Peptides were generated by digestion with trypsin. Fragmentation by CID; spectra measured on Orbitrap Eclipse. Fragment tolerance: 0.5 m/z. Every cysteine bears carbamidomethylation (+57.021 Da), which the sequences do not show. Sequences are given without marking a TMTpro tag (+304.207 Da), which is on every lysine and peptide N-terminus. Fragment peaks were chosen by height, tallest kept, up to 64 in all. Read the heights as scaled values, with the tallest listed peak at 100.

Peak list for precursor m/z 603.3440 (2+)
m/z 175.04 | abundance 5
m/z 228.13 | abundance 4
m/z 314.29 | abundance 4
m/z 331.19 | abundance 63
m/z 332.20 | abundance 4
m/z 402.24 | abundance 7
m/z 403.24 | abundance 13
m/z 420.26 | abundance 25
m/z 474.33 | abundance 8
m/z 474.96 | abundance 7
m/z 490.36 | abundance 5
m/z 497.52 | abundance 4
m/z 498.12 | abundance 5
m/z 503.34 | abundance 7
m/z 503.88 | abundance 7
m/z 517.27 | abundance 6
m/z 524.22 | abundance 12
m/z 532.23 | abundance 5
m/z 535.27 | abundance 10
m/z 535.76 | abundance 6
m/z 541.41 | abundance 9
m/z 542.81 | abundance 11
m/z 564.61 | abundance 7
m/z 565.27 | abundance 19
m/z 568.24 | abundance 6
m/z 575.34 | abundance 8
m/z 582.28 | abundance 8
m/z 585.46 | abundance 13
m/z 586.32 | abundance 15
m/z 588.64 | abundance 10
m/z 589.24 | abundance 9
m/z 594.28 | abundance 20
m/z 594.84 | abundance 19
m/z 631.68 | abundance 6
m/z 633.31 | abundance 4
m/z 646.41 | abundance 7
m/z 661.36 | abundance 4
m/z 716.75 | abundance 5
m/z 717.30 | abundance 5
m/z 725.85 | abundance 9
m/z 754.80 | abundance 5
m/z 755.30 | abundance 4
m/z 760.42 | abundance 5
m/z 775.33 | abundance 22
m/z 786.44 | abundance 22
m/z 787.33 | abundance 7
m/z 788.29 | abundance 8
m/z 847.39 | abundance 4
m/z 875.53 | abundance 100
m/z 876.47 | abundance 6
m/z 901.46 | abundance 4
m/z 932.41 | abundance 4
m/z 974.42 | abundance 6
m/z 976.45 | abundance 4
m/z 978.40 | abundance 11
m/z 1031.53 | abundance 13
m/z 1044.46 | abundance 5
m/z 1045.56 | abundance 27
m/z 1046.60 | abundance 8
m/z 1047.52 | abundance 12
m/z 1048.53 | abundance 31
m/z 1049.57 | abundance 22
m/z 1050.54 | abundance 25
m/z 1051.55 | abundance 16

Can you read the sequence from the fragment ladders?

A neutral mass of 1204.673 Da follows from the precursor at m/z 603.3440 with charge 2+.

y series, read from the C-terminus, beginning at water plus a proton (19.018):
y1 175.04: +156.02 = R
y? 331.19: +156.15 = tentatively R, or G + V, order unknown
y? 786.44: +455.25 = a gap of unknown composition
From the final y ion to the whole peptide (MH+): 419.24 = D with the terminal +304.21

b series, read from the N-terminus, starting from a proton (1.007):
b1 420.26: +419.25 = D with the terminal +304.21
b3 646.41: +226.15 = tentatively E + P, or L/I + L/I, order unknown
b4 760.42: +114.01 = N
b5 875.53: +115.11 = D
b6 932.41: +56.88 = G
b7 1031.53: +99.12 = V
Between the last b ion and the whole peptide (MH+ - H2O): 156.14 = R

Sequence with mass gaps: D<gap 226.15>NDGVR.

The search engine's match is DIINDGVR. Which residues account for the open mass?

II accounts for the 226.15 gap (calc. 226.168).
The peptide's calculated mass is 1204.674 Da.

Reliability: 0.98
Peak annotations:
175.04 y1
331.19 y3
786.44 y7
420.26 b1
646.41 b3
760.42 b4
875.53 b5
932.41 b6
1031.53 b7
594.28 p-H2O 2+
787.33 y7 isotope
876.47 b5 isotope